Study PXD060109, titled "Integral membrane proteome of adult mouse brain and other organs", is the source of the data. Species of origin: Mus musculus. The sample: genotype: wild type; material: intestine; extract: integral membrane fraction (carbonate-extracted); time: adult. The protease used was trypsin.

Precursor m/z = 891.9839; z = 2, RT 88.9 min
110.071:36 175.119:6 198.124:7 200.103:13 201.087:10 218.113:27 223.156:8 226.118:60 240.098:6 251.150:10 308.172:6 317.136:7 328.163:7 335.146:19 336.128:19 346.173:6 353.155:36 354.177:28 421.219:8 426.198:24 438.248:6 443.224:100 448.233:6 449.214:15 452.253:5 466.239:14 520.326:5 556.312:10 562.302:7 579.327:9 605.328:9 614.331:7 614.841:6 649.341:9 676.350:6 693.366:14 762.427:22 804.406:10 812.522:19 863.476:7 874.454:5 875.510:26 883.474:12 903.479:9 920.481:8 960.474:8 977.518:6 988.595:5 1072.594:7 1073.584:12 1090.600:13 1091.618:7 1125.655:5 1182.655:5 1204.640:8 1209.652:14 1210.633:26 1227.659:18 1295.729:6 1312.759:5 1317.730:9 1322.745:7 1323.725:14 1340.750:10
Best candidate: QSHILNQVGIHIPQQA
P(correct): 99%
Mods: none
Matched intensity: 82%
Cleavages seen: 11 of 15
Organism: Mus musculus
Observed mass: 1781.953 Da
Order not shown by the fragments: Q1-H3, Q7-V8, Q15-A16
Fragment matches: 443.224 is y4, 226.118 is int PQ, 353.155 is b3, 110.071 is H immonium, 354.177 is int PQQ, 218.113 is y2, 1210.633 is b11-NH3, 426.198 is y4-NH3, 335.146 is b3-H2O, 336.128 is b3-NH3, 1227.659 is b11, 449.214 is b4-NH3, 693.366 is b6, 1323.725 is b12-NH3, 466.239 is b4, 1209.652 is b11-H2O, 1090.600 is b10, 200.103 is y2-H2O, 1073.584 is b10-NH3, 883.474 is precursor-NH3++, 251.150 is int HI, 556.312 is y5, 201.087 is y2-NH3, 804.406 is b7-NH3, 1340.750 is b12, 903.479 is b8-NH3, 605.328 is b11-H2O++, 1317.730 is y12, 579.327 is b5, 223.156 is int HI-CO, 960.474 is b9-NH3, 1204.640 is y11, 920.481 is b8, 614.331 is b11++, 1072.594 is b10-H2O, 328.163 is y3-H2O, 863.476 is y8, 1322.745 is b12-H2O, 198.124 is int PQ-CO, 562.302 is b5-NH3, 308.172 is int GIH, 977.518 is b9, 448.233 is b4-H2O, 438.248 is a4, 676.350 is b6-NH3, 346.173 is y3